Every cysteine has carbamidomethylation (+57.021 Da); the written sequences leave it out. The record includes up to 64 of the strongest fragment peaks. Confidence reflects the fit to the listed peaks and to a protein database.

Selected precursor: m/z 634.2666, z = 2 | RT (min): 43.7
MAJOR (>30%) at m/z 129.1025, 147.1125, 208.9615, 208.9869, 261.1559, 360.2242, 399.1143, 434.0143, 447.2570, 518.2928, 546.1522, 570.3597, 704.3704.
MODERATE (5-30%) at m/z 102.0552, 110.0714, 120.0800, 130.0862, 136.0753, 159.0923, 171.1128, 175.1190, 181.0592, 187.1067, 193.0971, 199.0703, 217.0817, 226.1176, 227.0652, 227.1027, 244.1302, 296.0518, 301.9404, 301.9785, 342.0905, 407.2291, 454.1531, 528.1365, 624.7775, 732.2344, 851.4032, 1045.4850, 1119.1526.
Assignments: 147.1125 y1; 261.1559 y2; 360.2242 y3; 447.2570 y4; 518.2928 y5; 704.3704 y6; 851.4032 y7; 129.1025 y1-H2O; 130.0862 y1-NH3; 244.1302 y2-NH3; 227.0652 b2-H2O; 342.0905 b3-H2O; 399.1143 b4-H2O; 546.1522 b5-H2O; 732.2344 b6-H2O; 102.0552 a1; 217.0817 a2; 187.1067 int SV; 159.0923 immonium W
Peptide: EDDGM[+15.9949]WASVNK, confident
Elemental formula: C52H78N14O21S
Calculated mass: 1266.5187 Da
Error: -0.0 ppm
Precursor neutral mass: 1266.519 Da

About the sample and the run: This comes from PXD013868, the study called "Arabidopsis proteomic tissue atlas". In terms of species, the sample is from Arabidopsis thaliana. Sample conditions: strain: Columbia-0; genotype: wild type. Protein cleavage by trypsin. Fragment spectra were generated by HCD and measured on Q Exactive HF.